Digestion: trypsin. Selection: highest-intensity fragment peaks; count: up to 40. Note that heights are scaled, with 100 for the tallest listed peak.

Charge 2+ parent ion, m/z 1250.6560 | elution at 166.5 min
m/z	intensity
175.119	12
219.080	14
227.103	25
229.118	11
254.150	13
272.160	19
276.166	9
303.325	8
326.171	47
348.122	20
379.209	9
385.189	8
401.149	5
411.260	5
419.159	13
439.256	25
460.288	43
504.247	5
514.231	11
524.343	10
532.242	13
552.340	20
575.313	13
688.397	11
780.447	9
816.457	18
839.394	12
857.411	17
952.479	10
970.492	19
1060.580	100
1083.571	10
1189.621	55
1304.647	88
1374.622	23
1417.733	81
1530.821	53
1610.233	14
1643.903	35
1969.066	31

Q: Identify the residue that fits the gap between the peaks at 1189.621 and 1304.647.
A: A residue mass of 115.027, that of aspartate (D), matches the observed gap of 115.026.

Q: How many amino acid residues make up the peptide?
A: 23 residues long.

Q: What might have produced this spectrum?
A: ALAM[+15.9949]EPEVLLLDEPFGALDALTR, 99%

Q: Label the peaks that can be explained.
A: 175.119 y1+, 276.166 y2+, 460.288 y4+, 575.313 y5+, 688.397 y6+, 816.457 y8+, 1060.580 y10+, 1189.621 y11+, 1304.647 y12+, 1417.733 y13+, 1530.821 y14+, 1643.903 y15+, 1969.066 y18+, 532.242 b5+, 857.411 b8+, 970.492 b9+, 1083.571 b10+, 385.189 b4-H2O+, 514.231 b5-H2O+, 839.394 b8-H2O+, 952.479 b9-H2O+, 504.247 a5+, 219.080 internal AM[+15.9949], 227.103 internal EP, 229.118 internal EV, 326.171 internal PEV, 348.122 internal AM[+15.9949]E, 439.256 internal PEVL, 552.340 internal PEVLL

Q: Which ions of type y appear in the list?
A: y1, y2, y4, y5, y6, y8, y10, y11, y12, y13, y14, y15 and y18.

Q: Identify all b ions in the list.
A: b5, b8, b9 and b10.

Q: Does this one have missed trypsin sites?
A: Missed cleavages: none.